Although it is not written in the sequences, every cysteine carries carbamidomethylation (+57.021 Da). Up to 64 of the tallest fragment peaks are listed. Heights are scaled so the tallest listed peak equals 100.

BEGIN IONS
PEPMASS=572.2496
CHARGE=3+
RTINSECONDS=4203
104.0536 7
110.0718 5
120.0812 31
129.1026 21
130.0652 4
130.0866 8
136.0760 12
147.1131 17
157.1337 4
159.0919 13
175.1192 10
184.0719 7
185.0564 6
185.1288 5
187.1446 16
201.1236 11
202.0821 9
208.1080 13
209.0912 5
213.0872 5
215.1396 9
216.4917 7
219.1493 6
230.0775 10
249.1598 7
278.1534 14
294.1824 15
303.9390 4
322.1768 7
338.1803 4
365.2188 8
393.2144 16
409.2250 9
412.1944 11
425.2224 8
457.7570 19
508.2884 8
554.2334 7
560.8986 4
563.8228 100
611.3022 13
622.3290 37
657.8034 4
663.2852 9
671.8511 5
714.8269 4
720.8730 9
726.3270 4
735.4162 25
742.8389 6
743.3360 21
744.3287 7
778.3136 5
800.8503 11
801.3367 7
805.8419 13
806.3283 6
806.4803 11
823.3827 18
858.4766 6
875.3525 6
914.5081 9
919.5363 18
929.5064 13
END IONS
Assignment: NDGNYRGDPN(deam)WFMK, probability 0.99
Modifications: deamidation on N10 | Molecular formula: C75H103N21O24S | Organism: Mus musculus | Neutral mass: 1713.727 Da | Order taken from the database: Y5-D8
Fragment annotation: [(147.11, "y1 +K"), (278.15, "y2 +M"), (425.22, "y3 +F"), (611.30, "y4 +W"), (726.33, "y5 +N(deam)"), (823.38, "y6 +P"), (412.19, "y6(2+)"), (657.80, "y10(2+)"), (714.83, "y11(2+) +N"), (743.34, "y12(2+) +G"), (800.85, "y13(2+) +D"), (230.08, "b2 +ND"), (129.10, "y1-18"), (130.09, "y1-17"), (202.08, "a2"), (104.05, "immonium M"), (120.08, "immonium F"), (136.08, "immonium Y"), (159.09, "immonium W")]

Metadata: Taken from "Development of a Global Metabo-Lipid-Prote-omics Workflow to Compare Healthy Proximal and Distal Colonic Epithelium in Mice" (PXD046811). Sample source (organism): Mus musculus. Sample conditions: genotype: wild type; health: healthy. Digest: trypsin. The instrument was Q Exactive HF-X, and the fragmentation method was HCD.